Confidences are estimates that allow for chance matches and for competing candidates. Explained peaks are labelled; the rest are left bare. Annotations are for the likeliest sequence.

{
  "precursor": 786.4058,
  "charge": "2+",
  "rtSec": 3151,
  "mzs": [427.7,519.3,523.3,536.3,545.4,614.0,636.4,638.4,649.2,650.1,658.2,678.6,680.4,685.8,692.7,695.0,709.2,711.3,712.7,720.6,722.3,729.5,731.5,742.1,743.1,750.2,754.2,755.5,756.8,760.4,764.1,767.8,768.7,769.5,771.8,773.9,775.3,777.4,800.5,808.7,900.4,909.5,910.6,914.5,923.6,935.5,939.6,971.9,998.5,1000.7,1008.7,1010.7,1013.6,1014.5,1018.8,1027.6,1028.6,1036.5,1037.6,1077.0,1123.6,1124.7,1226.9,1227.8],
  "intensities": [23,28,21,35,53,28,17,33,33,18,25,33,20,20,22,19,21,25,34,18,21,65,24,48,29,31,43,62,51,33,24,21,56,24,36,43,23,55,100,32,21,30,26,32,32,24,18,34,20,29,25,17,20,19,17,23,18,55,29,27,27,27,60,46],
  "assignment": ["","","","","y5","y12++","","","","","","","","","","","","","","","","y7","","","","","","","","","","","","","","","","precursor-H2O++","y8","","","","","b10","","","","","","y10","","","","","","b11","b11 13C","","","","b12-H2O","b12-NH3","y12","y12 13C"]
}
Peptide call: SGNSPESLAALNLGNK
Certainty: 0.90
Precursor mass error: +1.2 ppm | Share of listed intensity explained: 28% | Cleavages seen: 6 of 15 | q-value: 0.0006

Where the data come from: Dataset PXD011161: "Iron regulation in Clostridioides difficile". The specimen is from Clostridioides difficile 050-P50-2011. Recorded for this sample: material: cells (cytoplasmic proteome); genotype: wild type; treatment: low iron; dose: 0.2 µM iron; time: exponential growth phase; medium: Clostridium difficile minimal medium (CDMM). Enzyme: trypsin. These are CID spectra acquired on LTQ Orbitrap Elite. The fragment scans are low resolution (about ±0.5 m/z).